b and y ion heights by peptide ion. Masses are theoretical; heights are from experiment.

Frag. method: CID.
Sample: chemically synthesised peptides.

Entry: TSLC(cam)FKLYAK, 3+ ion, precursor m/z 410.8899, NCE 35
147.113  2 [y1]
189.087  8 [b2]
191.110  1 [y3(2+)]
218.150  1 [y2]
247.652  1 [y4(2+)]
302.171  1 [b3]
311.700  1 [y5(2+)]
369.186  1 [b6(2+)]
381.213  3 [y3]
385.234  4 [y6(2+)]
462.202  1 [b4]
465.249  19 [y7(2+)]
494.297  5 [y4]
507.260  1 [b8(2+)]
521.791  100 [y8(2+)]
542.778  2 [b9(2+)]
565.307  68 [y9(2+)]
609.270  1 [b5]
622.392  1 [y5]
737.365  1 [b6]
769.461  1 [y6]
850.449  1 [b7]
929.491  1 [y7]

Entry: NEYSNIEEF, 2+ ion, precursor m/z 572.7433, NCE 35
166.086  23 [y1]
244.093  8 [b2]
295.129  35 [y2]
407.156  100 [b3]
424.171  38 [y3]
494.188  10 [b4]
537.255  33 [y4]
608.231  7 [b5]
651.298  5 [y5]
721.315  45 [b6]
738.330  10 [y6]
850.358  32 [b7]
901.394  1 [y7]
979.400  69 [b8]
1030.436  1 [y8]

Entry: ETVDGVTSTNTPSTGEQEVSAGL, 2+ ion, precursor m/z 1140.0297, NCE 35
330.166  1 [b3]
347.193  29 [y4]
445.193  10 [b4]
446.261  13 [y5]
502.214  6 [b5]
575.304  14 [y6]
601.283  38 [b6]
702.330  30 [b7]
703.362  27 [y7]
789.362  19 [b8]
832.405  6 [y8]
889.426  17 [y9]
890.410  46 [b9]
990.474  17 [y10]
1004.453  34 [b10]
1077.506  27 [y11]
1105.501  100 [b11]
1174.559  81 [y12]
1202.554  16 [b12]
1275.606  9 [y13]
1289.586  2 [b13]
1389.649  11 [y14]
1390.633  5 [b14]
1447.655  1 [b15]
1490.697  9 [y15]
1576.697  5 [b16]
1577.729  16 [y16]
1678.777  17 [y17]
1704.756  2 [b17]
1777.845  1 [y18]
1833.798  5 [b18]
1834.866  10 [y19]
1932.867  20 [b19]
1949.893  1 [y20]

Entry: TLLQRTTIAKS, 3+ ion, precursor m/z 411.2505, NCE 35
153.095  1 [y3(2+)]
209.637  1 [y4(2+)]
215.139  9 [b2]
234.145  1 [y2]
260.160  1 [y5(2+)]
305.182  1 [y3]
306.695  1 [b5(2+)]
328.223  1 [b3]
357.219  1 [b6(2+)]
388.735  2 [y7(2+)]
418.266  1 [y4]
452.764  9 [y8(2+)]
456.282  1 [b4]
464.285  1 [b8(2+)]
499.803  1 [b9(2+)]
509.306  100 [y9(2+)]
519.314  1 [y5]
563.851  1 [b10(2+)]
565.848  2 [y10(2+)]
612.383  1 [b5]
620.361  1 [y6]
713.430  1 [b6]
814.478  1 [b7]
927.562  1 [b8]
998.599  1 [b9]

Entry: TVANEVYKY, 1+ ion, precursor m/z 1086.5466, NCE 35
310.176  9 [y2]
386.203  7 [b4]
473.239  58 [y3]
515.246  51 [b5]
572.308  52 [y4]
614.314  72 [b6]
701.350  20 [y5]
777.378  80 [b7]
815.393  42 [y6]
886.430  100 [y7]
905.473  49 [b8]
985.499  3 [y8]

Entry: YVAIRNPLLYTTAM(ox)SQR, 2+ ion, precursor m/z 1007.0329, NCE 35
303.178  3 [y2]
334.176  16 [b3]
390.210  11 [y3]
447.260  11 [b4]
464.274  3 [b8(2+)]
487.224  6 [y8(2+)]
520.816  9 [b9(2+)]
537.245  5 [y4]
543.766  3 [y9(2+)]
600.308  11 [y10(2+)]
602.348  15 [b10(2+)]
603.361  74 [b5]
608.282  9 [y5]
703.396  10 [b12(2+)]
705.856  7 [y12(2+)]
709.330  11 [y6]
717.404  99 [b6]
783.906  17 [y13(2+)]
810.377  36 [y7]
812.432  6 [b14(2+)]
814.457  10 [b7]
840.448  6 [y14(2+)]
855.948  8 [b15(2+)]
875.967  21 [y15(2+)]
925.501  25 [y16(2+)]
927.541  44 [b8]
973.441  65 [y8]
1040.625  92 [b9]
1086.525  22 [y9]
1199.609  11 [y10]
1203.688  68 [b10]
1296.662  100 [y11]
1304.736  31 [b11]
1405.784  29 [b12]
1410.705  62 [y12]
1476.821  33 [b13]
1566.806  5 [y13]
1623.856  15 [b14]
1679.890  2 [y14]
1710.888  10 [b15]
1750.927  2 [y15]
1838.947  39 [b16]
1849.995  1 [y16]

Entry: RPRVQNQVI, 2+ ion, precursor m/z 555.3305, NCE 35
231.170  7 [y2]
254.161  16 [b2]
255.169  4 [b4(2+)]
319.198  2 [b5(2+)]
359.229  4 [y3]
376.220  11 [b6(2+)]
410.262  3 [b3]
440.249  29 [b7(2+)]
473.272  5 [y4]
477.280  12 [y8(2+)]
489.783  100 [b8(2+)]
509.331  17 [b4]
601.330  9 [y5]
637.389  1 [b5]
700.399  5 [y6]
751.432  3 [b6]
856.500  19 [y7]
879.491  3 [b7]
953.553  16 [y8]
978.559  2 [b8]